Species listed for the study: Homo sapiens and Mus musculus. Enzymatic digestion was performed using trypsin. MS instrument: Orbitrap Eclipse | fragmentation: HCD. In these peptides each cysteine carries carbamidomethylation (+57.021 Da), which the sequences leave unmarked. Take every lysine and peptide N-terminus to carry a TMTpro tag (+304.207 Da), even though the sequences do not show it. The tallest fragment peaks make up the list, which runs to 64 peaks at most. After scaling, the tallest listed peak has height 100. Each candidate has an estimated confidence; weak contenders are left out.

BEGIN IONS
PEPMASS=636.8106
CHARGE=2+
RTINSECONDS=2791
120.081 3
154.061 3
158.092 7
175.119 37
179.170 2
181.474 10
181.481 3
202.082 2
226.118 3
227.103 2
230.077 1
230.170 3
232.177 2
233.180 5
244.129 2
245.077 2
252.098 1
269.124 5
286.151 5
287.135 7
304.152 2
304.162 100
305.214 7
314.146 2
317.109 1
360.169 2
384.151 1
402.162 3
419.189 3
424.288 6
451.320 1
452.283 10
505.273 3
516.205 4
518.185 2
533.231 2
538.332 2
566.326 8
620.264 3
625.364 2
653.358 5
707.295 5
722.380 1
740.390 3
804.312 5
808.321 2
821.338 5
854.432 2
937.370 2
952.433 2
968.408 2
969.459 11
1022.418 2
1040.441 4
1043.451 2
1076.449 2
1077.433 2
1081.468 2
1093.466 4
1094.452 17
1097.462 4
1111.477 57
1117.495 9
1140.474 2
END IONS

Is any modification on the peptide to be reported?
No, nothing to report.

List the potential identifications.
FNSSNDER, almost certain, 99%

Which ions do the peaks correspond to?
y1 = 175.119 | y2 = 304.162 | y3 = 419.189 | y4 = 533.231 | y5 = 620.264 | y6 = 707.295 | y7 = 821.338 | b1 = 452.283 | b2 = 566.326 | b3 = 653.358 | b4 = 740.390 | b5 = 854.432 | b6 = 969.459 | y1-NH3 = 158.092 | y2-H2O = 286.151 | y2-NH3 = 287.135 | y3-NH3 = 402.162 | y4-NH3 = 516.205 | y7-NH3 = 804.312 | b4-H2O = 722.380 | b6-NH3 = 952.433 | b7-NH3 = 1081.468 | a1 = 424.288 | a2 = 538.332 | a3 = 625.364 | NS internal = 202.082 | ND internal = 230.077 | DE internal = 245.077 | SND internal = 317.109 | imm. F = 120.081 | tag ion = 305.214